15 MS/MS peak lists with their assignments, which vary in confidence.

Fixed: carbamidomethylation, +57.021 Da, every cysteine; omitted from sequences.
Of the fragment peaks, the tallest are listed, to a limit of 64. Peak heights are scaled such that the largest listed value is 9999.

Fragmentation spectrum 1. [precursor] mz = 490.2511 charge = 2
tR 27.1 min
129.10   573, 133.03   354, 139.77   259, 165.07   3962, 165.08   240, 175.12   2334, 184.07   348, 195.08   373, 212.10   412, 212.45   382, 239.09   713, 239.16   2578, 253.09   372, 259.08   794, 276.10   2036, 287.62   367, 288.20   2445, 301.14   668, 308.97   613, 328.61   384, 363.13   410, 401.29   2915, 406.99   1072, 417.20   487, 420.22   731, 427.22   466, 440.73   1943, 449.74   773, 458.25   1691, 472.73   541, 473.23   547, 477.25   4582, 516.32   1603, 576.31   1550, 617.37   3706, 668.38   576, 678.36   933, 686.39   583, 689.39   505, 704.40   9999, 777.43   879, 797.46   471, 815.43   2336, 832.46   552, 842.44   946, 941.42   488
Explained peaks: 175.12 is y1 +R; 288.20 is y2 +I; 401.29 is y3 +I; 516.32 is y4 +D; 617.37 is y5 +T; 704.40 is y6 +S; 832.46 is y7 +Q; 276.10 is b2 +M(ox)Q; 363.13 is b3 +S; 686.39 is y6-18; 815.43 is y7-17; 212.10 is b2-64; 259.08 is b2-17; 458.25 is precursor-64^2
Candidate peptides: {"M(ox)QSTDIIR": "99%"}
Precursor error: +7.4 ppm

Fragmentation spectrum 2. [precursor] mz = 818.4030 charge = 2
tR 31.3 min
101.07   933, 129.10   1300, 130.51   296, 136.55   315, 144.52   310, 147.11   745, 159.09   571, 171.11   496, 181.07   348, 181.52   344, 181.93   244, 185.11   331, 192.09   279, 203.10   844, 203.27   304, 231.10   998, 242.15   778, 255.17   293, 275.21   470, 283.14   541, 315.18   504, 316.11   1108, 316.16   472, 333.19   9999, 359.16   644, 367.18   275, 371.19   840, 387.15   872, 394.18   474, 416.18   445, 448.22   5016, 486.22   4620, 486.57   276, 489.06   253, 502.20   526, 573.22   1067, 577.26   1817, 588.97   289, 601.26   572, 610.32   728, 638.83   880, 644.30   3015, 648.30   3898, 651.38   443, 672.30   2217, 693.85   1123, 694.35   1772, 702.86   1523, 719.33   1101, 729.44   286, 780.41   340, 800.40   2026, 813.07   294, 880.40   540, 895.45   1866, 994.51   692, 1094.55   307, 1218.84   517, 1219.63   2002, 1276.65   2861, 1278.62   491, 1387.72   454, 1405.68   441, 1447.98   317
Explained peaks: 147.11 is y1 +K; 275.21 is y2 +K; 651.38 is y5 +TQF; 780.41 is y6 +E; 895.45 is y7 +D; 994.51 is y8 +V; 1219.63 is y10 +PQ; 610.32 is y10^2; 1276.65 is y11 +G; 638.83 is y11^2; 702.86 is y12^2 +Q; 231.10 is b2 +TE; 359.16 is b3 +Q; 416.18 is b4 +G; 129.10 is y1-18; 693.85 is y12-18^2; 694.35 is y12-17^2; 203.10 is a2; 283.14 is internal QGP; 101.07 is imm(Q)
Candidate peptides: {"TEQGPQVDETQFKK as its M+1 isotope": "90%"}

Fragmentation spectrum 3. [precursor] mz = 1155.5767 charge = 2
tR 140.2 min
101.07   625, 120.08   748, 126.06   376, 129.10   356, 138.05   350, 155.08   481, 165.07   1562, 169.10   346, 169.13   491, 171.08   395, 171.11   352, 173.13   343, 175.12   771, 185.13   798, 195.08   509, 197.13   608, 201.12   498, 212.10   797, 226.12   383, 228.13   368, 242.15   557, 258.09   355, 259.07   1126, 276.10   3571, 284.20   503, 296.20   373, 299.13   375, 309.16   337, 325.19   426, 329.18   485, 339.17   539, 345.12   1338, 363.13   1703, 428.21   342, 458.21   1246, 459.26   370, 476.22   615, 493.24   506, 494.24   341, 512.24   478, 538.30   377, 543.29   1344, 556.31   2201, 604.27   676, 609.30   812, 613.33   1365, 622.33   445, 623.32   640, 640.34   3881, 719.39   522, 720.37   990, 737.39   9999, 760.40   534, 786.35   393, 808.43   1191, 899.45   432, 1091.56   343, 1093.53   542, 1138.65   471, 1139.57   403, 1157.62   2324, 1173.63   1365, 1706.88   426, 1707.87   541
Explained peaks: 543.29 is y5; 640.34 is y6 +P; 737.39 is y7 +P; 808.43 is y8 +A; 1706.88 is y16; 276.10 is b2 +M(ox)Q; 363.13 is b3 +S; 476.22 is b4 +L; 604.27 is b5 +Q; 129.10 is y1-18; 623.32 is y6-17; 720.37 is y7-17; 212.10 is b2-64; 258.09 is b2-18; 259.07 is b2-17; 299.13 is b3-64; 345.12 is b3-18; 458.21 is b4-18; 169.10 is internal AP; 169.13 is internal PV-28; 173.13 is internal SL-28; 185.13 is internal LA; 197.13 is internal PV; 201.12 is internal SL; 226.12 is internal QP; 242.15 is internal LQ; 296.20 is internal PVV; 309.16 is internal PPN; 325.19 is internal QPV; 329.18 is internal QSL; 494.24 is internal PPNGQ; 101.07 is imm(Q); 1707.87 is y16 13C
Candidate peptides: {"M(ox)QSLQPVVSCGWLAPPPNGQK": "90%"}
Precursor error: +4.0 ppm

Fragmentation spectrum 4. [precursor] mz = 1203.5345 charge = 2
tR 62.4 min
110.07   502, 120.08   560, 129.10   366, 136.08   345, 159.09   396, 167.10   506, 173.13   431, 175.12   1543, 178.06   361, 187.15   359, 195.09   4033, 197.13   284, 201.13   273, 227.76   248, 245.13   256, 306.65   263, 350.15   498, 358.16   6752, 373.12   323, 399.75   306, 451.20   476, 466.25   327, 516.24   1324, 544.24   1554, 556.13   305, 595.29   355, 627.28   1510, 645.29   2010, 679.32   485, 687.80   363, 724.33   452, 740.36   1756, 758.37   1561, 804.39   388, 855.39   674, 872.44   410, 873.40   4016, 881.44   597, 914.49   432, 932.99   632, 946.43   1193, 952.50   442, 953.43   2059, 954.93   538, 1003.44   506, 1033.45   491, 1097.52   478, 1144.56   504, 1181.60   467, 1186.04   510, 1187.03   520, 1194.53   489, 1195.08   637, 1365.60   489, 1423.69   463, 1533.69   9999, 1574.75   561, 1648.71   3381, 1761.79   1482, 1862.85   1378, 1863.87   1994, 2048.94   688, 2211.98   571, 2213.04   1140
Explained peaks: 175.12 is y1 +R; 466.25 is y4 +GSF; 595.29 is y5 +E; 724.33 is y6 +E; 1365.60 is y11; 1533.69 is y13 +PA; 1648.71 is y14 +D; 1761.79 is y15 +I; 1862.85 is y16 +T; 2048.94 is y17 +W; 2211.98 is y18 +Y; 195.09 is b2 +GH; 358.16 is b3 +Y; 544.24 is b4 +W; 645.29 is b5 +T; 758.37 is b6 +I; 873.40 is b7 +D; 627.28 is b5-18; 740.36 is b6-18; 855.39 is b7-18; 167.10 is a2; 516.24 is a4; 1194.53 is precursor-18^2; 350.15 is internal YW; 451.20 is internal YWT; 110.07 is imm(H); 120.08 is imm(F); 136.08 is imm(Y); 159.09 is imm(W); 1863.87 is y16 13C
Candidate peptides: {"GHYWTIDPASEFMFEEGSFR": "99%"}
Precursor error: +5.1 ppm

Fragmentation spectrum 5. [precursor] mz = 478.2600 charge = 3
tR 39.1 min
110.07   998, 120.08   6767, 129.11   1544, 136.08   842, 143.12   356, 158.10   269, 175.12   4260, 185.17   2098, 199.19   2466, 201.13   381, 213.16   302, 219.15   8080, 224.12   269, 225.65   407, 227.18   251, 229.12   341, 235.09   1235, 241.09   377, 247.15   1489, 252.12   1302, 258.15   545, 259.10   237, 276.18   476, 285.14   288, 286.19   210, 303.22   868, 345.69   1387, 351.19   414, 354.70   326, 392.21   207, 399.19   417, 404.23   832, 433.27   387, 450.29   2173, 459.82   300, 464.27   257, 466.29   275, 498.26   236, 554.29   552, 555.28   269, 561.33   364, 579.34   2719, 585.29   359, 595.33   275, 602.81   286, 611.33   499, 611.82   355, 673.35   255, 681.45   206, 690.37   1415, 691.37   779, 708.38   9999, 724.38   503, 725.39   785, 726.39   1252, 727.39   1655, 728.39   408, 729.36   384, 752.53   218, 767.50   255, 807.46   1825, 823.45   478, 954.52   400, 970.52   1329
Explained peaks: 954.52 is y7; 725.39 is b6; 158.10 is y1-17; 110.07 is imm(H); 120.08 is imm(F)
Candidate peptides: {"(ac)-LVSHFVEEFKR": "60%"}

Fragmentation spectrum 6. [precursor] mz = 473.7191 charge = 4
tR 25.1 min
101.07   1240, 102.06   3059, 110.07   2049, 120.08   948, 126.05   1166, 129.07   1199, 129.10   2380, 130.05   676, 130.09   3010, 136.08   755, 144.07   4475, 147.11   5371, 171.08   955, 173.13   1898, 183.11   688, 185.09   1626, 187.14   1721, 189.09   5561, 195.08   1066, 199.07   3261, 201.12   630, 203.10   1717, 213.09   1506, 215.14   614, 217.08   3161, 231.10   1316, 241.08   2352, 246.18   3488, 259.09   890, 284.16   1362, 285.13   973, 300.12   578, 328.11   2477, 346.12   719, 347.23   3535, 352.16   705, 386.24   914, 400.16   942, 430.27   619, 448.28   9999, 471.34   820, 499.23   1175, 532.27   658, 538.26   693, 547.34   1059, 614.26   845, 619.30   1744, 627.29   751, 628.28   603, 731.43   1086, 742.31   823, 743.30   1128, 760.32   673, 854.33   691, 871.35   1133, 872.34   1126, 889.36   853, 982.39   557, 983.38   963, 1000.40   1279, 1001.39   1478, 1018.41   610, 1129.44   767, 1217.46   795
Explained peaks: 147.11 is y1 +K; 246.18 is y2 +V; 347.23 is y3 +T; 448.28 is y4 +T; 547.34 is y5 +V; 217.08 is b2 +DT; 346.12 is b3 +E; 1217.46 is b10; 129.10 is y1-18; 130.09 is y1-17; 430.27 is y4-18; 199.07 is b2-18; 328.11 is b3-18; 189.09 is a2; 173.13 is internal VT-28; 183.11 is internal VT-18; 185.09 is internal TT-18; 201.12 is internal VT; 203.10 is internal TT; 213.09 is internal TE-18; 231.10 is internal TE; 241.08 is internal EE-18; 259.09 is internal EE; 285.13 is internal FH; 352.16 is internal HVD; 400.16 is internal DFH; 499.23 is internal DFHV; 101.07 is imm(Q); 102.06 is imm(E); 110.07 is imm(H); 120.08 is imm(F)
Candidate peptides: {"DTEEEDFHVDQVTTVK": "99%"}
Precursor error: -0.5 ppm

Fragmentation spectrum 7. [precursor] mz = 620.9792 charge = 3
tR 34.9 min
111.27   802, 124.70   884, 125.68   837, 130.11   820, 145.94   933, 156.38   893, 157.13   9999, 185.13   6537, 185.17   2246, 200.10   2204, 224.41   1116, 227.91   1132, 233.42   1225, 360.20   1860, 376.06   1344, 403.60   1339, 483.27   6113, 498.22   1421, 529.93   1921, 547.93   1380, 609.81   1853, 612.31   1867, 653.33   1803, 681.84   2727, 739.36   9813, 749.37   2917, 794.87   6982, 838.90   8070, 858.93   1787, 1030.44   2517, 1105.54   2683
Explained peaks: 483.27 is y5; 612.31 is y6 +E; 749.37 is y7 +H; 1105.54 is y11; 609.81 is y12^2 +L; 653.33 is y13^2 +S; 681.84 is y14^2 +G; 739.36 is y15^2 +N(deam); 838.90 is y17^2 +AQ; 185.13 is b2 +AL; 794.87 is y16-17^2; 157.13 is a2; 200.10 is internal AQ
Candidate peptides: {"ALAQN(deam)GSLGEGIHEPGGPR": "99%"}
Precursor error: +1.7 ppm

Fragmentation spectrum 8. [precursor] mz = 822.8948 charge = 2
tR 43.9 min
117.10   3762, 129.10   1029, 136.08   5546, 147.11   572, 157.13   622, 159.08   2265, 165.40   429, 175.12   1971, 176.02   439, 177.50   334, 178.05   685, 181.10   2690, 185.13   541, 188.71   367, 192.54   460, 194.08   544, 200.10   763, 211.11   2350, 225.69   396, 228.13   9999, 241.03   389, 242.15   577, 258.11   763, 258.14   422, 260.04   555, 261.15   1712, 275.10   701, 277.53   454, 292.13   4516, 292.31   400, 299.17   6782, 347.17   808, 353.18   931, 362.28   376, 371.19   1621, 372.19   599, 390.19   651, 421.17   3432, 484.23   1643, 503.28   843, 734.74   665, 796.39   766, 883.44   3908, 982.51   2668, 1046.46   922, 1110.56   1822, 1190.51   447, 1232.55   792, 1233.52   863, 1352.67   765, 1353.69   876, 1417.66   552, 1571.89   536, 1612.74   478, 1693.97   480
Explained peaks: 175.12 is y1 +R; 347.17 is y3 +GD; 484.23 is y4 +H; 796.39 is y7 +AQL; 883.44 is y8 +S; 982.51 is y9 +V; 1110.56 is y10 +Q; 1352.67 is y12 +EL; 292.13 is b2 +YQ; 421.17 is b3 +E; 390.19 is y7-17^2; 275.10 is b2-17; 353.18 is internal QEL-18; 371.19 is internal QEL; 136.08 is imm(Y)
Candidate peptides: {"YQELQVSAQLHGDR as its M+1 isotope": "80%", "YQELQ(deam)VSAQLHGDR": "5%"}

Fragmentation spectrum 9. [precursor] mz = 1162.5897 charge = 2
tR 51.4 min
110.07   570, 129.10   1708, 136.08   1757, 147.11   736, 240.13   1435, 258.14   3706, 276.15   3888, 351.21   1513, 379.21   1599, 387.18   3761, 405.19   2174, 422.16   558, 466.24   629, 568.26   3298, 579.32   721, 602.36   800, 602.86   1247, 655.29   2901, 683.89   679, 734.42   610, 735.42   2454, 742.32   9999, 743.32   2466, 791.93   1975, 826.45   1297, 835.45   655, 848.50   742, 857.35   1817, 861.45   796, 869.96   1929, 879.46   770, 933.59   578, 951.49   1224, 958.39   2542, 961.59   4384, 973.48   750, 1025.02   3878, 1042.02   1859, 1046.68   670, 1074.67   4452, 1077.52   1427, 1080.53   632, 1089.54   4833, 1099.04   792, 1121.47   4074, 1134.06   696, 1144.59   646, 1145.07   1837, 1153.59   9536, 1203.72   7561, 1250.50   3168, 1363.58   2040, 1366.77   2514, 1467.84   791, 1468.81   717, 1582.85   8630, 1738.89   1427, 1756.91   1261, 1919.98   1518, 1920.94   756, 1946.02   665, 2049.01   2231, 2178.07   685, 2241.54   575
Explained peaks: 147.11 is y1 +K; 276.15 is y2 +E; 405.19 is y3 +E; 568.26 is y4 +Y; 655.29 is y5 +S; 742.32 is y6 +S; 857.35 is y7 +D; 958.39 is y8 +T; 1121.47 is y9 +Y; 1250.50 is y10 +E; 1363.58 is y11 +L; 973.48 is y16^2; 1042.02 is y17^2 +H; 1077.52 is y18^2 +A; 1134.06 is y19^2 +L; 379.21 is b4; 466.24 is b5 +S; 579.32 is b6 +I; 735.42 is b7 +R; 848.50 is b8 +L; 961.59 is b9 +L; 1074.67 is b10 +L; 1203.72 is b11 +E; 602.36 is b11^2; 1366.77 is b12 +Y; 683.89 is b12^2; 1467.84 is b13 +T; 734.42 is b13^2; 1582.85 is b14 +D; 791.93 is b14^2; 835.45 is b15^2 +S; 1756.91 is b16 +S; 1919.98 is b17 +Y; 2049.01 is b18 +E; 1025.02 is b18^2; 2178.07 is b19 +E; 1089.54 is b19^2; 129.10 is y1-18; 258.14 is y2-18; 387.18 is y3-18; 826.45 is b15-18^2; 1738.89 is b16-18; 869.96 is b16-18^2; 951.49 is b17-18^2; 1080.53 is b19-18^2; 351.21 is a4; 1046.68 is a10; 1153.59 is precursor-18^2; 422.16 is internal YEE; 110.07 is imm(H); 136.08 is imm(Y)
Candidate peptides: {"GLAHSIRLLLEYTDSSYEEK": "99%"}
Precursor error: -2.0 ppm

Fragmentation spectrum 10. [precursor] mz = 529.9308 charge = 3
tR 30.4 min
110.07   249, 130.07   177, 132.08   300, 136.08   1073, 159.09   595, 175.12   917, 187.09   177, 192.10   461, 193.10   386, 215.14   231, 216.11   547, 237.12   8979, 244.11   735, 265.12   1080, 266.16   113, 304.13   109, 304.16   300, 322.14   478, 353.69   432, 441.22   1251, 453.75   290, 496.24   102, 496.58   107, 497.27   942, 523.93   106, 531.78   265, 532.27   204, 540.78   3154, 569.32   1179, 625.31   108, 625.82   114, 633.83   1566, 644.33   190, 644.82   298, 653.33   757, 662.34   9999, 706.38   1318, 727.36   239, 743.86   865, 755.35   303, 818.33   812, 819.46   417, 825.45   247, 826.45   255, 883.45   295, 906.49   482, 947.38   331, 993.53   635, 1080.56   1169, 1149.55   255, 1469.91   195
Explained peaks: 175.12 is y1 +R; 304.16 is y2 +E; 441.22 is y3 +H; 569.32 is y4 +K; 706.38 is y5 +H; 353.69 is y5^2; 819.46 is y6 +L; 906.49 is y7 +S; 453.75 is y7^2; 993.53 is y8 +S; 497.27 is y8^2; 1080.56 is y9 +S; 540.78 is y9^2; 633.83 is y10^2 +W; 662.34 is y11^2 +G; 743.86 is y12^2 +Y; 265.12 is b2 +TY; 322.14 is b3 +G; 531.78 is y9-18^2; 532.27 is y9-17^2; 625.31 is y10-17^2; 653.33 is y11-18^2; 304.13 is b3-18; 237.12 is a2; 523.93 is precursor-18^3; 216.11 is internal GW-28; 244.11 is internal GW; 266.16 is internal HK; 110.07 is imm(H); 136.08 is imm(Y); 159.09 is imm(W); 625.82 is y10-17^2 13C
Candidate peptides: {"TYGWSSSLHKHER": "99%"}
Precursor error: +7.3 ppm

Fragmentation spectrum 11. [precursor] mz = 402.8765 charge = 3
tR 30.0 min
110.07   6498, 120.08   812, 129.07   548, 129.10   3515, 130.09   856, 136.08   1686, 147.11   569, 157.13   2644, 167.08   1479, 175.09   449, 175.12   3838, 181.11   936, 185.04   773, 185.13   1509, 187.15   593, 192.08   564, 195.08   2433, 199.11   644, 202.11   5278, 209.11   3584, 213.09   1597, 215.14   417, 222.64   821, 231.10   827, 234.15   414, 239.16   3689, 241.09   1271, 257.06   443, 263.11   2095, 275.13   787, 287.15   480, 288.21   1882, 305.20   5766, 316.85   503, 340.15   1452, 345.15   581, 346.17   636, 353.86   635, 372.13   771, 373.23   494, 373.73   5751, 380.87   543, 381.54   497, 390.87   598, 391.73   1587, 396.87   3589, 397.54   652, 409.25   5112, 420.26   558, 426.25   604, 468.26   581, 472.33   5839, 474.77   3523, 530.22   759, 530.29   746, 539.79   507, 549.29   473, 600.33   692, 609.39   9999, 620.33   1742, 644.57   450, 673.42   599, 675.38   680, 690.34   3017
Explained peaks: 175.12 is y1 +R; 288.21 is y2 +L; 472.33 is y4 +AL; 609.39 is y5 +H; 305.20 is y5^2; 373.73 is y6^2 +H; 409.25 is y7^2 +A; 474.77 is y8^2 +M; 316.85 is y8^3; 241.09 is b2-18; 372.13 is b3-18; 231.10 is a2; 396.87 is precursor-18^3; 157.13 is internal AL-28; 181.11 is internal AH-28; 185.13 is internal AL; 209.11 is internal AH; 275.13 is internal HH; 340.15 is internal MAH; 346.17 is internal AHH; 110.07 is imm(H)
Candidate peptides: {"EEMAHHALLR": "99%"}
Precursor error: +8.4 ppm

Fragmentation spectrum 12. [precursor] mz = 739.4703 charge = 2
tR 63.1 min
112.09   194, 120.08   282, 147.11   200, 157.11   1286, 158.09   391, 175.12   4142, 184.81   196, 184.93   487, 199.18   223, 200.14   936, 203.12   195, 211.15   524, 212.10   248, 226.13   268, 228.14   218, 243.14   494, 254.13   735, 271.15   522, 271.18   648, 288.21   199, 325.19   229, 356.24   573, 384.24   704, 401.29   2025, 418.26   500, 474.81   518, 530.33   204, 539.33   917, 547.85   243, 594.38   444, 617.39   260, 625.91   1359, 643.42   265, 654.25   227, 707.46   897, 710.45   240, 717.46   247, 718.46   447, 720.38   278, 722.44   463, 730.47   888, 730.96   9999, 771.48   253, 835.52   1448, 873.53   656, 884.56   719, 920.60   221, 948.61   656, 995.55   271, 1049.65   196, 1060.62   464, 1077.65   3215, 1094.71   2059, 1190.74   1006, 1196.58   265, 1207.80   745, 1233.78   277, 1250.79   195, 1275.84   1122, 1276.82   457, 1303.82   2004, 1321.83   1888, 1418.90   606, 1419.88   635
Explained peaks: 175.12 is y1 +R; 288.21 is y2 +L; 401.29 is y3 +L; 530.33 is y4 +E; 643.42 is y5 +I; 771.48 is y6 +Q; 884.56 is y7 +L; 1094.71 is y9 +PL; 547.85 is y9^2; 1207.80 is y10 +L; 1321.83 is y11 +N; 271.15 is b2 +RN; 384.24 is b3 +L; 594.38 is b5 +PL; 707.46 is b6 +L; 835.52 is b7 +Q; 418.26 is b7^2; 948.61 is b8 +I; 474.81 is b8^2; 1077.65 is b9 +E; 539.33 is b9^2; 1190.74 is b10 +L; 1303.82 is b11 +L; 157.11 is y1-18; 158.09 is y1-17; 271.18 is y2-17; 254.13 is b2-17; 1060.62 is b9-17; 356.24 is a3; 1049.65 is a9; 730.47 is precursor-18^2; 730.96 is precursor-17^2; 200.14 is internal NL-28; 211.15 is internal LP; 228.14 is internal NL; 243.14 is internal IE; 325.19 is internal NLP; 112.09 is imm(R-17)
Candidate peptides: {"RNLPLLQIELLR": "99%"}
Precursor error: +8.1 ppm

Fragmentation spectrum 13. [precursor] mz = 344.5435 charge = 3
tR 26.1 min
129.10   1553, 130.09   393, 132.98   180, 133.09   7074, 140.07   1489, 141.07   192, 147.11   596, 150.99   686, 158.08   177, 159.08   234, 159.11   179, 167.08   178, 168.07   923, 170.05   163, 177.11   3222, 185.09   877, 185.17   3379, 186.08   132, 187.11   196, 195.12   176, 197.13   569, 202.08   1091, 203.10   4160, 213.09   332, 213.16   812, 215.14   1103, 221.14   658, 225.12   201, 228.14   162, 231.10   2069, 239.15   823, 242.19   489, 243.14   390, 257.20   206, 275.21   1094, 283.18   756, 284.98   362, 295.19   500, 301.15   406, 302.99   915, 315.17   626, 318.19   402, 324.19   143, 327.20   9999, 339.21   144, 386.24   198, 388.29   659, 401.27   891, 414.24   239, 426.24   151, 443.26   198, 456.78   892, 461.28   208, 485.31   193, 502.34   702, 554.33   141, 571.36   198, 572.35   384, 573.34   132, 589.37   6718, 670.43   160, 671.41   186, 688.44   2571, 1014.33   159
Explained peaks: 147.11 is y1 +K; 275.21 is y2 +K; 388.29 is y3 +L; 502.34 is y4 +N; 589.37 is y5 +S; 295.19 is y5^2; 688.44 is y6 +V; 401.27 is y7^2 +L; 231.10 is b2 +TQ(deam); 443.26 is b8^2; 129.10 is y1-18; 130.09 is y1-17; 257.20 is y2-18; 485.31 is y4-17; 571.36 is y5-18; 572.35 is y5-17; 670.43 is y6-18; 671.41 is y6-17; 456.78 is y8-18^2; 213.09 is b2-18; 203.10 is a2; 301.15 is internal VSN; 315.17 is internal SNL; 414.24 is internal LVSN
Candidate peptides: {"TQ(deam)LVSNLKK": "99%"}
Precursor error: +6.2 ppm

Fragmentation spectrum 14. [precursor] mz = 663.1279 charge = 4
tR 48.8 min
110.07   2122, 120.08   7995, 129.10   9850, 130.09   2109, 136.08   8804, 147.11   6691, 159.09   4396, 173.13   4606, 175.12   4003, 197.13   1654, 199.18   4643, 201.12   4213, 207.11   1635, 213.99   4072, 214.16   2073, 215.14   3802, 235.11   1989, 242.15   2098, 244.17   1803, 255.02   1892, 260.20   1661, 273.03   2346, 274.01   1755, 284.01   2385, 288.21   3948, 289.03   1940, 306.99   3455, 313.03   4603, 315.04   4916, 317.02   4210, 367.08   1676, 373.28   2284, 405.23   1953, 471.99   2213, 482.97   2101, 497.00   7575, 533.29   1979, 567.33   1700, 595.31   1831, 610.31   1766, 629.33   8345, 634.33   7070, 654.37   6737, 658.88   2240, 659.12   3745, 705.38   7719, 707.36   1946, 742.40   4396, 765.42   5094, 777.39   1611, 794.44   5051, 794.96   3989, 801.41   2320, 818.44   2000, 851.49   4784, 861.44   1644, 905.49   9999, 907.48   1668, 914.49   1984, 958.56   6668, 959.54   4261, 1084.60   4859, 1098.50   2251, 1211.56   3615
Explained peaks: 175.12 is y1 +R; 405.23 is y3 +MV; 533.29 is y4 +Q; 634.33 is y5 +T; 705.38 is y6 +A; 818.44 is y7 +L; 905.49 is y8 +S; 794.44 is y14^2; 801.41 is y7-17; 629.33 is y11-17^2; 658.88 is precursor-17^4; 110.07 is imm(H)
Candidate peptides: {"QQHVIETLIGKKQQISLATQMVR": "90%"}
Precursor error: +1.1 ppm

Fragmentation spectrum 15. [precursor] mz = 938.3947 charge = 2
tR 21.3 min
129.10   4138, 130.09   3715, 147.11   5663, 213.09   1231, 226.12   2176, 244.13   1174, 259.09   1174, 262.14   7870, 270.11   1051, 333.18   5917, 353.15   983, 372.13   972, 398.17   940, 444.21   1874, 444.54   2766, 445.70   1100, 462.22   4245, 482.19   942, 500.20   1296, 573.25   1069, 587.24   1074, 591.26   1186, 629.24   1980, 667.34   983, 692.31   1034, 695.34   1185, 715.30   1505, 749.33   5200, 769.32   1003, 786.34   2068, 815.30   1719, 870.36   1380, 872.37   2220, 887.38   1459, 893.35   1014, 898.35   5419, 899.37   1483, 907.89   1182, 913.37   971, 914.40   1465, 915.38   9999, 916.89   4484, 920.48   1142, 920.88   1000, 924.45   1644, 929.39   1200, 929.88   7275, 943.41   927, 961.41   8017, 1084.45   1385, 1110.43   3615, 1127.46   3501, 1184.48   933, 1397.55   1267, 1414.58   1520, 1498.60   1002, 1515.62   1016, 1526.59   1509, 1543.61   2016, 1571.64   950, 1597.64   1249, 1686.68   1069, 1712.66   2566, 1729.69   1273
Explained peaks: 147.11 is y1 +K; 262.14 is y2 +D; 333.18 is y3 +A; 462.22 is y4 +E; 591.26 is y5 +E; 692.31 is y6 +T; 749.33 is y7 +G; 961.41 is y9 +PD; 715.30 is b5; 786.34 is b6 +A; 915.38 is b7 +E; 1127.46 is b9 +PD; 1184.48 is b10 +G; 1414.58 is b12 +TE; 1543.61 is b13 +E; 1729.69 is b15 +AD; 129.10 is y1-18; 130.09 is y1-17; 244.13 is y2-18; 444.21 is y4-18; 573.25 is y5-18; 943.41 is y9-18; 769.32 is b6-17; 898.35 is b7-17; 1110.43 is b9-17; 1397.55 is b12-17; 1526.59 is b13-17; 1597.64 is b14-17; 1712.66 is b15-17; 887.38 is a7; 1515.62 is a13; 929.39 is precursor-18^2; 929.88 is precursor-17^2; 213.09 is internal PD; 259.09 is internal EE; 270.11 is internal PDG; 500.20 is internal PDGTE; 629.24 is internal PDGTEE
Candidate peptides: {"(carb)-QREEQ(deam)AEPDGTEEADK": "85%", "(carb)-Q(deam)REEQAEPDGTEEADK": "15%"}
Precursor error: -0.9 ppm

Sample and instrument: Material from Homo sapiens was analysed. The proteins underwent trypsin digestion. The method of fragmentation was HCD.